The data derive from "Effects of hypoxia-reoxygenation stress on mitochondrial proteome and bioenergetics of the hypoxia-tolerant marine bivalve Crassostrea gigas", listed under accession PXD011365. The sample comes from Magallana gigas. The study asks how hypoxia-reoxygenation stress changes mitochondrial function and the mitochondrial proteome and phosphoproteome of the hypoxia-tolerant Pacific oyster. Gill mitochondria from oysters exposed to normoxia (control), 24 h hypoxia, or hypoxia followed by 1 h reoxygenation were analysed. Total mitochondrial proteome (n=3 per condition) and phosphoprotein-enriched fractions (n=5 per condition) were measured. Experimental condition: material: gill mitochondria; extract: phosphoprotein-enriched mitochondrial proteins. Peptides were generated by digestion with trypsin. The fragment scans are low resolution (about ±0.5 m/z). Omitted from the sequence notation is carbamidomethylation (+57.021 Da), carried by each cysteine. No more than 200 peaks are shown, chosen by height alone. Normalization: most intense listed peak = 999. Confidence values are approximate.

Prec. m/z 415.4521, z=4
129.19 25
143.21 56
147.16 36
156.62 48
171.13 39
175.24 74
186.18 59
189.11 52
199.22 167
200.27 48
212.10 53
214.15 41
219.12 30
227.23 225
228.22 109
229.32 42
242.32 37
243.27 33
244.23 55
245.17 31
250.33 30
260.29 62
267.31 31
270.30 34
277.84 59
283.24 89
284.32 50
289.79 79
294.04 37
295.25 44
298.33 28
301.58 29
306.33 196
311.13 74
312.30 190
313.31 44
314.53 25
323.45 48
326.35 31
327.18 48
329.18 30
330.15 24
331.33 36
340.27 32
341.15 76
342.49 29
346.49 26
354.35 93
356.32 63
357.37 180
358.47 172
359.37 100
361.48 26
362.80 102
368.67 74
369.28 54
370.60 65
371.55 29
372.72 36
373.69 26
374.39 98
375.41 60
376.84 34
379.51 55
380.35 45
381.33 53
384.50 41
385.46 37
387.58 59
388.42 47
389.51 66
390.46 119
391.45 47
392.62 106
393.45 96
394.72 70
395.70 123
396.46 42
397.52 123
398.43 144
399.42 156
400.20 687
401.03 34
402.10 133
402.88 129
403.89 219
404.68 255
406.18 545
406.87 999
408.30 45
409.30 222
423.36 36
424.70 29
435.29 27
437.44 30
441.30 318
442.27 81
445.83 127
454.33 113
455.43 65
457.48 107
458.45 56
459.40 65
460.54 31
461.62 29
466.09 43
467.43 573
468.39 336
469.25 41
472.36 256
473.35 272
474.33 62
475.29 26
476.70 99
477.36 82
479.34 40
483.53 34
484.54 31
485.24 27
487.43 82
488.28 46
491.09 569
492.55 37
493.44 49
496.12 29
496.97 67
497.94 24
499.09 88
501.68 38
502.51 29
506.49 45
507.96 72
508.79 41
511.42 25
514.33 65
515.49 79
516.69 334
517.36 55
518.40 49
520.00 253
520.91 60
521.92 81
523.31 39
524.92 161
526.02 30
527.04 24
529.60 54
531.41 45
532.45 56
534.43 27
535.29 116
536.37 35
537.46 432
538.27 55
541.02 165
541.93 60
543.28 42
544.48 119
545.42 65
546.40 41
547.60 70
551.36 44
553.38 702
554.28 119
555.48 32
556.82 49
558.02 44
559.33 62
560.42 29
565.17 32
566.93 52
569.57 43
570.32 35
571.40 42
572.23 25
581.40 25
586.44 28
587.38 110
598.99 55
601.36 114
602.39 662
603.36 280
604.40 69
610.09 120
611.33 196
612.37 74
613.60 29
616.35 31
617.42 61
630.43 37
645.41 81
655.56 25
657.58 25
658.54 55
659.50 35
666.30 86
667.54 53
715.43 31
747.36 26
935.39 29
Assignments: 189.11 is b2, 306.33 is y5++, 312.30 is y2, 354.35 is b6++, 362.80 is y6++, 406.87 is b11+++, 441.30 is y3, 442.27 is y3 isotope, 476.70 is y8++, 491.09 is y12+++, 524.92 is b9++, 544.48 is b10-H2O++, 553.38 is b10++, 610.09 is b11++, 611.33 is y5, 612.37 is y5 isotope
Peptide call: TSHHDEDLIGIEHR (99%)
Modified residues: none
Theoretical neutral mass: 1657.7808 Da
Mass error: -0.9 ppm
Share of listed intensity explained: 21%